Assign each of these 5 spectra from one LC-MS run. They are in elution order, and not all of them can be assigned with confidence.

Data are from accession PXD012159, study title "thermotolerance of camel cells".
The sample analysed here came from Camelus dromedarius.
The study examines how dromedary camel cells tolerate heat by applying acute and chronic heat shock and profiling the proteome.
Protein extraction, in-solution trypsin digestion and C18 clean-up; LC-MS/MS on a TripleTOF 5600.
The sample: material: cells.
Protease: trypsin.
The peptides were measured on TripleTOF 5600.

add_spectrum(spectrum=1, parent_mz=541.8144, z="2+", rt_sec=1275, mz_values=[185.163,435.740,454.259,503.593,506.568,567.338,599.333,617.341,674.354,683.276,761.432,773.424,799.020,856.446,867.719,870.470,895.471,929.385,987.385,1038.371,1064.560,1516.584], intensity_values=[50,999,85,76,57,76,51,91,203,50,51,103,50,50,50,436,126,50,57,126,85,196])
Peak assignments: y5 (617.341), y6 +G (674.354), y7 +V (773.424), y8 +P (870.470), y8++ (435.740), a2 (185.163)
Peptide call: LVPVGYGIHK
Confidence in the match: good
Alternatives: none
Bond coverage: 4 of 9 | Taxon: Camelus dromedarius

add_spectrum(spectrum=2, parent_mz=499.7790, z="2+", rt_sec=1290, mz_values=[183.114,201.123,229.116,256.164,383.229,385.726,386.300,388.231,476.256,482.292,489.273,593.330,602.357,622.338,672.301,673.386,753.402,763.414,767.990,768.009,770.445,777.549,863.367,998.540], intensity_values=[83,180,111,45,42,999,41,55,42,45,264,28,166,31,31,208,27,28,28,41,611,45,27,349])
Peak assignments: y4 (489.273), y5 +L (602.357), y7 +PA (770.445), y7++ (385.726), b2 +EV (229.116), b6-H2O (593.330), a2 (201.123), precursor (998.540), internal-PALT (383.229), internal-PALTV (482.292)
Peptide call: EVPALTVNR
Confidence in the match: firm
Alternatives: none
Bond coverage: 3 of 8 | Taxon: Camelus dromedarius

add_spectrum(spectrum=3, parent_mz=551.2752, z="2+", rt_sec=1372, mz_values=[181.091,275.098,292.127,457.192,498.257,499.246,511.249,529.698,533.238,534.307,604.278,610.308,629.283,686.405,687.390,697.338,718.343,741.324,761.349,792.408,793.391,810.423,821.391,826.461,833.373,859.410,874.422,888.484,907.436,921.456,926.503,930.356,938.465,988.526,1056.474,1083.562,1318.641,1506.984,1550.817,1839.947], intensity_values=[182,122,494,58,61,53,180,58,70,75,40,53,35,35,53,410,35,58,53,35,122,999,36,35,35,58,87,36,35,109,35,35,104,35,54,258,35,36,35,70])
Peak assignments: y4 (511.249), y5 +V (610.308), y6 +S (697.338), y7 +L (810.423), y8 +Q (938.465), b2 +YQ (292.127), b7 (792.408), y7-NH3 (793.391), y8-NH3 (921.456), b2-NH3 (275.098)
Peptide call: YQLSVSNYK
Confidence in the match: firm
Alternatives: none
Bond coverage: 6 of 8 | Taxon: Camelus dromedarius

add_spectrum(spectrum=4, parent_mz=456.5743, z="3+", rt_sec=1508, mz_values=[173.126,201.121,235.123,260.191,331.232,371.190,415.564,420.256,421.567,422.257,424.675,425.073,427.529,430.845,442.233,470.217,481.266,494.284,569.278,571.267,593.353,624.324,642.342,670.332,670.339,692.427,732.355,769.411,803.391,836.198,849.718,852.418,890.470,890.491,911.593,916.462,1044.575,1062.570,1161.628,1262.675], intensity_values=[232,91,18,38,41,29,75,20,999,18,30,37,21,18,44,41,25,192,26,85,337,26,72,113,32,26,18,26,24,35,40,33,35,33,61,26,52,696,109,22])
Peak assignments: no ion series assigned
Peptide call: no confident match

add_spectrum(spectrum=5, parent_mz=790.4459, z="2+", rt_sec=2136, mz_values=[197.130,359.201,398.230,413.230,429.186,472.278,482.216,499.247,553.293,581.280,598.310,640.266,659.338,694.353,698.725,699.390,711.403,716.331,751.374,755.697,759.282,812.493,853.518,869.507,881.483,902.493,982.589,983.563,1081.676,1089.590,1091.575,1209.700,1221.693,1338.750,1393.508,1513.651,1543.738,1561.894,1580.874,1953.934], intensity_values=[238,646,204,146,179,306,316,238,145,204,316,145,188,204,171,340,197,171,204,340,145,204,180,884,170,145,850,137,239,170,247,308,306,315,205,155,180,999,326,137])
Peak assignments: y3 +PSR (359.201), y4 +L (472.278), y6 +NL (699.390), y7 +I (812.493), y8 +G (869.507), y9 +I (982.589), y10 +V (1081.676), y11 +Q (1209.700), y12 +E (1338.750), b4 (499.247), b5 +V (598.310), b6 +I (711.403), b8 +GI (881.483), b11 +NLL (1221.693), y7-NH3++ (398.230), b4-NH3 (482.216), b5-NH3 (581.280), b6-NH3 (694.353), b7-NH3 (751.374), b10-NH3 (1091.575)
Peptide call: QLEQVIGINLLPSR
Confidence in the match: good
Alternatives: none
Bond coverage: 9 of 13 | Taxon: Camelus dromedarius